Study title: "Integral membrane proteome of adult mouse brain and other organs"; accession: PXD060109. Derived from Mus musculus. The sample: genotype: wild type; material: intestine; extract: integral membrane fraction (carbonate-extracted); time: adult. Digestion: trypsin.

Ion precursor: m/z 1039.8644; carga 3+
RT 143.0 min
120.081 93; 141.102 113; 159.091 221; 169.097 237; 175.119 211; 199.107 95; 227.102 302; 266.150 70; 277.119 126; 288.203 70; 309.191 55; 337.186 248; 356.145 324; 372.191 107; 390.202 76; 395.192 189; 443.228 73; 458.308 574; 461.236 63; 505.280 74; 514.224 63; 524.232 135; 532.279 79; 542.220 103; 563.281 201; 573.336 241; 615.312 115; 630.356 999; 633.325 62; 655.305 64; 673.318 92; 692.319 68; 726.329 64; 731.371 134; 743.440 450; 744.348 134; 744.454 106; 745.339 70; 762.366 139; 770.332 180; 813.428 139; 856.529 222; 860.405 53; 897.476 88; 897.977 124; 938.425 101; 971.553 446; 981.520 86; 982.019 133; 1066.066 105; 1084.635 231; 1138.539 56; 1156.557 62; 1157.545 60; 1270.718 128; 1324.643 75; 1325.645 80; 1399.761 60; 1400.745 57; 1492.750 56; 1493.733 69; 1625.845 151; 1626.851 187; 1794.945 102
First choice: EFLAATEPEPAPAPAPEEWLDILGN(+0.98)GLLR (99%)
Formula: C143H217N33O45
Monoisotopic mass: 3116.5706 Da
Backbone bonds with an ion: 20 of 28
Source protein: Peptidyl-prolyl cis-trans isomerase FKBP8 (Fkbp8, O35465)
Residues: 65-93
Taxon: Mus musculus
Observed mass: 3116.571 Da
Ion assignments:
- Imm-F, 120.081
- int. PA-CO, 141.102
- Imm-W, 159.091
- int. PA, 169.097
- y(1)+, 175.119
- int. EP-CO, 199.107
- int. EP, 227.102
- int. PAP, 266.150
- b(2)+, 277.119
- y(2)+, 288.203
- int. PAPA, 337.186
- int. EPE, 356.145
- b(3)-H2O+, 372.191
- b(3)+, 390.202
- int. PEPA, 395.192
- b(4)-H2O+, 443.228
- y(4)+, 458.308
- b(4)+, 461.236
- int. PAPAPA, 505.280
- int. PAPEE, 524.232
- b(5)+, 532.279
- int. PEPAPA, 563.281
- y(5)+, 573.336
- b(6)-H2O+, 615.312
- y(6)+, 630.356
- b(6)+, 633.325
- int. PEEWL, 655.305
- y(7)+, 743.440
- b(7)+, 762.366
- int. PEEWLD, 770.332
- y(14)++, 813.428
- y(8)+, 856.529
- y(16)++, 897.476
- y(16)++ 13C, 897.977
- y(9)+, 971.553
- y(18)++, 981.520
- y(18)++ 13C, 982.019
- y(10)+, 1084.635
- b(11)-H2O+, 1138.539
- b(11)+, 1156.557
- y(11)+, 1270.718
- b(13)+, 1324.643
- b(13)+ 13C, 1325.645
- y(12)+, 1399.761
- y(14)+, 1625.845
- y(14)+ 13C, 1626.851